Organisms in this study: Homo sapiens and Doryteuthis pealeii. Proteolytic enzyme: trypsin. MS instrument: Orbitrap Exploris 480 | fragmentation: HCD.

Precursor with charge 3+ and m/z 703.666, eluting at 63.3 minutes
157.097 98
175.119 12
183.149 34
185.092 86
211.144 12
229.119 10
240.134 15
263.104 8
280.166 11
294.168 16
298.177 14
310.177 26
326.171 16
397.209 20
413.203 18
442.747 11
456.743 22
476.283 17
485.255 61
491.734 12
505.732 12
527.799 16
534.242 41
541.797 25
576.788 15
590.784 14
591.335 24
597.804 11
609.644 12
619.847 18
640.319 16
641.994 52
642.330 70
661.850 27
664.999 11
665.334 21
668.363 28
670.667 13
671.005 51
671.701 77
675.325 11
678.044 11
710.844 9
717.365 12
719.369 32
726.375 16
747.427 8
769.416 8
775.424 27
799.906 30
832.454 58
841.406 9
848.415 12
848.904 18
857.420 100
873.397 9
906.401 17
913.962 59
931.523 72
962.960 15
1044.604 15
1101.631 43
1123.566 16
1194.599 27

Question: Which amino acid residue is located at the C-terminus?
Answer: The residue is lysine (K).

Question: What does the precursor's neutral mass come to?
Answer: From (m/z − 1.00728) × 3 we get 2107.976 Da.

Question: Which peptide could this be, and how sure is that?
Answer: SPIDFEKAES(ph)EKSALSYK (95%)

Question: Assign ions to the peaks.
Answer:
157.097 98 a2
175.119 12 ?
183.149 34 int PI-CO
185.092 86 b2
211.144 12 int PI
229.119 10 int ID
240.134 15 ?
263.104 8 int DF
280.166 11 b3-H2O
294.168 16 ?
298.177 14 b3
310.177 26 y2
326.171 16 y6-NH3^2
397.209 20 y3
413.203 18 b4
442.747 11 ?
456.743 22 ?
476.283 17 ?
485.255 61 ?
491.734 12 ?
505.732 12 ?
527.799 16 ?
534.242 41 ?
541.797 25 ?
576.788 15 ?
590.784 14 ?
591.335 24 ?
597.804 11 y11-H3PO4^2
609.644 12 ?
619.847 18 ?
640.319 16 ?
641.994 52 ?
642.330 70 ?
661.850 27 y12-H3PO4^2
664.999 11 ?
665.334 21 ?
668.363 28 y6
670.667 13 ?
671.005 51 parent-H3PO4^3
671.701 77 ?
675.325 11 ?
678.044 11 ?
710.844 9 y12^2
717.365 12 ?
719.369 32 ?
726.375 16 y13-H3PO4^2
747.427 8 ?
769.416 8 ?
775.424 27 ?
799.906 30 y14-H3PO4^2
832.454 58 ?
841.406 9 ?
848.415 12 ?
848.904 18 y14^2
857.420 100 y15-H3PO4^2
873.397 9 ?
906.401 17 y15^2
913.962 59 y16-H3PO4^2
931.523 72 ?
962.960 15 y16^2
1044.604 15 ?
1101.631 43 ?
1123.566 16 y10-H3PO4
1194.599 27 y11-H3PO4

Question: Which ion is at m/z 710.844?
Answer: At m/z 710.844 the ion is y12^2, which denotes the last 12 residues (KAESEKSALSYK), charge 2+.

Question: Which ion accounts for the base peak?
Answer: Peak m/z 857.420 -> y15-H3PO4^2: the last 15 residues (DFEKAESEKSALSYK), charge 2+ after loss of phosphoric acid.